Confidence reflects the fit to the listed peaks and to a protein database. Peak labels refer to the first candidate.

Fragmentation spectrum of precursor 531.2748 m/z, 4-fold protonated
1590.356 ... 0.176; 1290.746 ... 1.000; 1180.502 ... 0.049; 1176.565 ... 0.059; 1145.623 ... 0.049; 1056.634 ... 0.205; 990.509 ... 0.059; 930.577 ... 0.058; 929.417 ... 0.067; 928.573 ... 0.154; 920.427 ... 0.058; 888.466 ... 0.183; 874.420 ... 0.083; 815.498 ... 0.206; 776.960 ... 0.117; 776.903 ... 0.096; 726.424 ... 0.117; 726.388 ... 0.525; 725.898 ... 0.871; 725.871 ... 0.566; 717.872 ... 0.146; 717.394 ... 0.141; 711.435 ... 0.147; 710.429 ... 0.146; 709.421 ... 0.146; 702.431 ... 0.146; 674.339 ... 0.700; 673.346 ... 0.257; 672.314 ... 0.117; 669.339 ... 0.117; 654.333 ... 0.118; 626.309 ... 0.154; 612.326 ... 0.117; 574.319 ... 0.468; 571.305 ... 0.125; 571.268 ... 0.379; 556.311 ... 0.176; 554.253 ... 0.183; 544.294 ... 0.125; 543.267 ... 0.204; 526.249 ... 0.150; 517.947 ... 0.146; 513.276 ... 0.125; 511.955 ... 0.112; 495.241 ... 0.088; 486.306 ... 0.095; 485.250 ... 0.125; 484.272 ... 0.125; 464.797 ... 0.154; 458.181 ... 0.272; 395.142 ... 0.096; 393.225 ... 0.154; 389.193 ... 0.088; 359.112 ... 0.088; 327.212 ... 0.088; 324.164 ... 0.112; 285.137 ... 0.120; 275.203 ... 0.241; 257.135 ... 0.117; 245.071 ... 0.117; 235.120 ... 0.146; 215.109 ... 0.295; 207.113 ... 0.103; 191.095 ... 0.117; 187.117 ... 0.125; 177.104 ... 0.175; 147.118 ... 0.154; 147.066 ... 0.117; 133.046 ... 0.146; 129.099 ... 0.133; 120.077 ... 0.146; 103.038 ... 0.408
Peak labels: 275.203 y2, 458.181 b4, 464.797 y8 2+, 484.272 y12 3+, 517.947 y13 3+, 554.253 b5-NH3, 556.311 y5-H2O, 571.268 b5, 574.319 y5, 672.314 b6, 725.898 y12 2+, 815.498 y7, 928.573 y8, 1056.634 y9, 1290.746 y11
Suggested sequence: VDENLTC[+57.0215]SFQILKPSDKK
Confidence in the match: 99%
Next best: -
Elemental formula: C92H152N24O31S
Calculated mass: 2121.0776 Da
Error: -3.5 ppm
Cleavages seen: 9 of 17
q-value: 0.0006
Species: Opisthorchis viverrini
Measured neutral mass: 2121.070 Da
Stretches of unproven order: V1-N4, S8-F9, L12-K13, P14-D16

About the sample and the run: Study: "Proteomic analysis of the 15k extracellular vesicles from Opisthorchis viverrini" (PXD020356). The sample analysed here came from Opisthorchis viverrini. Conditions of this sample: material: extracellular vesicles pelleting at 15,000 g (microvesicles); extract: EV cargo (luminal) proteins. Enzyme used for proteolysis: trypsin. Measured on TripleTOF 6600.